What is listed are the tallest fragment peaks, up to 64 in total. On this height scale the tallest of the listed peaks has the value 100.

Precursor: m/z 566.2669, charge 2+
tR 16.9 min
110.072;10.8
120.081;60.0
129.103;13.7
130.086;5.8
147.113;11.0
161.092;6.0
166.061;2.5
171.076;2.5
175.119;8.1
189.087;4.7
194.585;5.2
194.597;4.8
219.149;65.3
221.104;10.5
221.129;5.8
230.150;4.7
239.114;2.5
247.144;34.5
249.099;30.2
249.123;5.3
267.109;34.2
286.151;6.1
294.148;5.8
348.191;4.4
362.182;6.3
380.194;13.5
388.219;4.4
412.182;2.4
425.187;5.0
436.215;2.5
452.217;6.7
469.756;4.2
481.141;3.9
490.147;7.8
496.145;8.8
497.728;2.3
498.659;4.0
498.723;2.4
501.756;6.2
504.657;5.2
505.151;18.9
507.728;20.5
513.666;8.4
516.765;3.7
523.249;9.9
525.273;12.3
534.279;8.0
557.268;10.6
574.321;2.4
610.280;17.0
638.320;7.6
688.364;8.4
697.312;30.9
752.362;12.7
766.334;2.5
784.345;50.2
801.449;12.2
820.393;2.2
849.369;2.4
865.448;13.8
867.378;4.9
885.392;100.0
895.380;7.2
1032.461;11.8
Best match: VFTSSSSSSSR
Est. probability: 0.99
Modified residues: none
Calculated monoisotopic mass: 1130.5204 Da
Precursor mass error: -1.0 ppm
Organism: Homo sapiens
Measured neutral mass: 1130.519 Da
Order not fixed by the main ion series: none
Ion assignments: 120.081 = immonium F; 161.092 = internal TS-CO; 171.076 = internal TS-H2O; 175.119 = y1; 189.087 = internal TS; 219.149 = a2; 221.129 = internal FT-CO; 247.144 = b2; 249.123 = internal FT; 348.191 = b3; 436.215 = y4; 507.728 = y10-H2O++; 523.249 = y5; 557.268 = p-H2O++; 610.280 = y6; 697.312 = y7; 766.334 = y8-H2O; 784.345 = y8; 867.378 = y9-H2O; 885.392 = y9; 1032.461 = y10
Another precursor seems to contribute: EHINSVSAM[+15.9949]K [z=2] - 147.113 = y1; 267.109 = b2; 294.148 = y2; 380.194 = b3; 452.217 = y4; 638.320 = y6; 752.362 = y7; 865.448 = y8

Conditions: Sample source (organism): Homo sapiens. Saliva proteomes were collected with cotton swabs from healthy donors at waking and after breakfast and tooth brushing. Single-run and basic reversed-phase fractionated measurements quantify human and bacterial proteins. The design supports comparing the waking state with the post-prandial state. Conditions of this sample: material: saliva; clinical group: healthy; fraction: 5. Fragmentation mode: HCD.